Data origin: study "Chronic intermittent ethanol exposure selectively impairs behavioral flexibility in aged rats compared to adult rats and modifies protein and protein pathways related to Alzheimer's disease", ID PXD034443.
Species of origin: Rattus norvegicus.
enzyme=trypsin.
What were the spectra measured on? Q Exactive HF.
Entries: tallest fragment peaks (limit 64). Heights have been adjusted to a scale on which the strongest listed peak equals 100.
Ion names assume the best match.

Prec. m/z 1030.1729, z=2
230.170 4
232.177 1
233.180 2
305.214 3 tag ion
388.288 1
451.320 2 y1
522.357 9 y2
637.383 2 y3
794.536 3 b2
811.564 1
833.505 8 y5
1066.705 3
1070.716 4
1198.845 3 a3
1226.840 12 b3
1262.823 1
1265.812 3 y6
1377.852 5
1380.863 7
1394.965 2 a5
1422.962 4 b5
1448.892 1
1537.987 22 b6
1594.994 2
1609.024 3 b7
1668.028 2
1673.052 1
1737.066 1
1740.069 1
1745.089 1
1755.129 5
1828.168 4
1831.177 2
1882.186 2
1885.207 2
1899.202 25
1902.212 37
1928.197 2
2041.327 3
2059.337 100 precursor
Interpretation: [+304.2071]-GK[+304.2071]K[+304.2071]PVDAK[+304.2071], confident, 99%
Formula: C69[13C]28H167N15[15N]8O23
Precursor mass error: +0.2 ppm
Observed mass: 2058.331 Da
Stretches of unproven order: G1-K2, P4-V5